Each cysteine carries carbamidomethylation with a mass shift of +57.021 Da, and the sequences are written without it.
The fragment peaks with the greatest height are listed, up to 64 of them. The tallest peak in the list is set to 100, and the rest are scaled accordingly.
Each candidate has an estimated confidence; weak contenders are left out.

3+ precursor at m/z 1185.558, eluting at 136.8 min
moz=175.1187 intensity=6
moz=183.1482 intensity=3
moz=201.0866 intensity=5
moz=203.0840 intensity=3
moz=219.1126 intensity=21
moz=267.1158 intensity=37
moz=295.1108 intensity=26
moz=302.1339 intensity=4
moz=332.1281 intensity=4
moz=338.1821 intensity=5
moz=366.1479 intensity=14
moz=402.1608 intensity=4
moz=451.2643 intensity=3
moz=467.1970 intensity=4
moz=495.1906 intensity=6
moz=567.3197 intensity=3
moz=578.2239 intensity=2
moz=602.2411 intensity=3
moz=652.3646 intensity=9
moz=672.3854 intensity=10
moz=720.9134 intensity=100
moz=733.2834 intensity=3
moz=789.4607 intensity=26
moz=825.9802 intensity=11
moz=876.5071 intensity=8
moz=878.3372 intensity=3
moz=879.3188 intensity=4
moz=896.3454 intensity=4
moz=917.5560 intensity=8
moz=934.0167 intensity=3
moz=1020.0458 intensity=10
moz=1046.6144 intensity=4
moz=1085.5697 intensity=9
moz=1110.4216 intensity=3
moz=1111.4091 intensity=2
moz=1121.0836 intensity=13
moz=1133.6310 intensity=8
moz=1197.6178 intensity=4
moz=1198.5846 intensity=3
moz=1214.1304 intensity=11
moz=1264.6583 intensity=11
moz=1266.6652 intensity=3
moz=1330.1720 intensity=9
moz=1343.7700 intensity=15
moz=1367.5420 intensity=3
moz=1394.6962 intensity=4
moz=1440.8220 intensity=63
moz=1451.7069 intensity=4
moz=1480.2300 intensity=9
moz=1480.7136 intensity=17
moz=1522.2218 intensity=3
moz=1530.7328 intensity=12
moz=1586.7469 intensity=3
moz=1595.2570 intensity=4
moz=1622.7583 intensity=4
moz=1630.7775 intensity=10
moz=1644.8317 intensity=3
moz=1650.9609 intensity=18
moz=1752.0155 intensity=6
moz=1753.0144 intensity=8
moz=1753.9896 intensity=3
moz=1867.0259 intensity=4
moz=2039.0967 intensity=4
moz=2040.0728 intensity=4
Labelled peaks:
mz,ion
720.9134,y12^2
1440.8220,y12
267.1158,a2
789.4607,y6
295.1108,b2
1650.9609,y14
1343.7700,y11
366.1479,b3
1121.0836,y20^2
1530.7328,y27^2
1214.1304,y21^2
825.9802,y14^2
1264.6583,y22^2
1630.7775,y29^2
672.3854,y11^2
1020.0458,y18^2
1085.5697,y19^2
652.3646,internal PPLSEK
1480.2300,y26^2
1330.1720,y23^2
917.5560,y7
1133.6310,y9
876.5071,y15^2
1753.0144,y15 isotope
175.1187,y1
1752.0155,y15
495.1906,b4
201.0866,internal AE
338.1821,y2
896.3454,b8
467.1970,a4
879.3188,b8-17
1394.6962,y24^2
2039.0967,y18
302.1339,internal AET
332.1281,internal MAE
1046.6144,y8
1451.7069,y25^2
1595.2570,y28^2
402.1608,internal ETGN
1867.0259,y16
1586.7469,y28-17^2
451.2643,y3
934.0167,y16^2
878.3372,b8-18
1522.2218,y27-17^2
567.3197,y9^2
1110.4216,b10-18
203.0840,internal MA
1367.5420,b12-18
1111.4091,b10-17
578.2239,b5-18
Assignment: YMAETGNEMTWAMGDDTPLPPLSEKPQLLYR (99%)
Modified residues: none
Calculated monoisotopic mass: 3553.6568 Da
Share of listed intensity explained: 89%
Bond coverage: 24 of 30
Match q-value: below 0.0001
Taxon: Aquifex aeolicus

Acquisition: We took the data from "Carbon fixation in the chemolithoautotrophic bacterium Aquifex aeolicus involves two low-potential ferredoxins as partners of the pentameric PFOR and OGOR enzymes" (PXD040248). Species sampled: Aquifex aeolicus. Sample details: strain: VF5; material: cells; medium: SME mineral medium with thiosulfate under H2/CO2; time: late exponential phase; extract: total protein extract (5% SDS), S-Trap digestion. Enzyme: trypsin. MS/MS on Q Exactive, fragmentation by HCD.